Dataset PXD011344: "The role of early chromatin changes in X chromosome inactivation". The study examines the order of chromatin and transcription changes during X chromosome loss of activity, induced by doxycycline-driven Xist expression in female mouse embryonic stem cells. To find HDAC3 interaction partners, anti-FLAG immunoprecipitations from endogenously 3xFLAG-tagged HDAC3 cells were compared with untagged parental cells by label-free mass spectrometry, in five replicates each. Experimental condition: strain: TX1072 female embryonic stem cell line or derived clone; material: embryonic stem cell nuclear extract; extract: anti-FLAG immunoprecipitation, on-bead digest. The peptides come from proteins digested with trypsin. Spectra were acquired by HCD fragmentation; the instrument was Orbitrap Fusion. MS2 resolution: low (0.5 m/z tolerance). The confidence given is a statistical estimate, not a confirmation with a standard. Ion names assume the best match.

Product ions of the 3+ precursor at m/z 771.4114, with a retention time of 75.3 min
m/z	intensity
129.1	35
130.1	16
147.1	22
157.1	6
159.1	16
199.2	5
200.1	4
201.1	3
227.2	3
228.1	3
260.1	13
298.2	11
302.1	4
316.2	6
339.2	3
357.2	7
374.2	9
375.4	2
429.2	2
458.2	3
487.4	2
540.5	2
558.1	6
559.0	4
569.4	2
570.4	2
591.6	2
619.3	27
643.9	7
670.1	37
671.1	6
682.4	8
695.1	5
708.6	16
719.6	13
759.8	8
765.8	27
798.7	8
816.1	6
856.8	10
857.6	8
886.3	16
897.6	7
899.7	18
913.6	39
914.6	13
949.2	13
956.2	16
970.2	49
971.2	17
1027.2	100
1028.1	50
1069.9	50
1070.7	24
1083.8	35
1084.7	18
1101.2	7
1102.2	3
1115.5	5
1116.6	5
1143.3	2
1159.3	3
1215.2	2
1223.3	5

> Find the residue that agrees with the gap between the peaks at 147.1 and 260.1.
The residue mass of leucine or isoleucine (L/I) is 113.1, which matches the gap of 113.0.

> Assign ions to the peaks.
147.1 is y1, 260.1 is y2, 374.2 is y3, 487.4 is y4, 897.6 is y8, 670.1 is y11^2, 619.3 is y15^3, 719.6 is y17^3, 157.1 is b2, 458.2 is b4, 643.9 is b10^2, 708.6 is b11^2, 856.8 is b14^2, 913.6 is b15^2, 970.2 is b16^2, 1027.2 is b17^2, 1083.8 is b18^2, 357.2 is y3-NH3, 956.2 is b8-H2O, 129.1 is a2 or y1-H2O, 765.8 is p-H2O^3, 159.1 is imm. W, 375.4 is y3 iso1

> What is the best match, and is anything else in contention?
GVWDTNWDRREPLSLINLK (confidence 0.99)

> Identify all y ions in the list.
y1, y2, y3, y4, y8, y11, y15 and y17.

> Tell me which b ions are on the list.
b2, b4, b10, b11, b14, b15, b16, b17 and b18.

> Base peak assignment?
That peak, m/z 1027.2, is b17^2: the first 17 residues (GVWDTNWDRREPLSLIN), charge 2+.

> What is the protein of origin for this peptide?
Serine/threonine-protein phosphatase PGAM5, mitochondrial (Pgam5, Q8BX10), residues 55 to 73.